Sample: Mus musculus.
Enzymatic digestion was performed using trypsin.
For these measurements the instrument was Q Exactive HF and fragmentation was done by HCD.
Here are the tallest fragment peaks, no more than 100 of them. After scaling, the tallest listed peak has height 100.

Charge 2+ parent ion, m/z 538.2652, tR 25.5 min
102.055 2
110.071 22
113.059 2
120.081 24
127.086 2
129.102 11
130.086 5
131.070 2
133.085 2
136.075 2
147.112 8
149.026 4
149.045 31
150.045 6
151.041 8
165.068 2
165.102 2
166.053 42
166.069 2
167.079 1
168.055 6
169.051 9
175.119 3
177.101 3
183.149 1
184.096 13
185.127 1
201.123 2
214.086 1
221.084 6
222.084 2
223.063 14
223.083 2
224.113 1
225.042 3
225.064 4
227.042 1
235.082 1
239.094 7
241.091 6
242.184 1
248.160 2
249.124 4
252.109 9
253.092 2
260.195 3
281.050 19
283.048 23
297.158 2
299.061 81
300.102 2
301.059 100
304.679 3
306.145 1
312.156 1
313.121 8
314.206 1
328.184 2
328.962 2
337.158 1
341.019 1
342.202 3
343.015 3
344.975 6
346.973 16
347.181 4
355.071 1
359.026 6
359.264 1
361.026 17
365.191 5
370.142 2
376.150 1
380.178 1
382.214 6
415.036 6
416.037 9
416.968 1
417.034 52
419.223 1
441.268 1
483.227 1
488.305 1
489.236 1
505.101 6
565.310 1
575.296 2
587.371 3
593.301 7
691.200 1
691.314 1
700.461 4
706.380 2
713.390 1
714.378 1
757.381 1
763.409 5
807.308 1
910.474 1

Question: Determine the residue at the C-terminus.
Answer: Methionine, symbol M.

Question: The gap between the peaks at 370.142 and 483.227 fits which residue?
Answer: A residue mass of 113.084, that of leucine or isoleucine (L/I), matches the observed gap of 113.085.

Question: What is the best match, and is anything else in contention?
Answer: {"HNLK[+100.0160]LGFM[+15.9949]": "high"}

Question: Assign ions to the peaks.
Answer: [(102.055, "y1-CH4SO"), (110.071, "imm H"), (120.081, "imm F"), (166.053, "y1"), (224.113, "a2"), (235.082, "b2-NH3"), (249.124, "y2-CH4SO"), (252.109, "b2"), (297.158, "b4^2"), (306.145, "y3-CH4SO"), (313.121, "y2"), (347.181, "b3-H2O"), (365.191, "b3"), (370.142, "y3"), (382.214, "b6^2"), (483.227, "y4"), (565.310, "a4"), (575.296, "b4-H2O"), (593.301, "b4"), (706.380, "b5"), (763.409, "b6"), (910.474, "b7")]

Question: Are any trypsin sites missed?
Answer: Zero missed sites.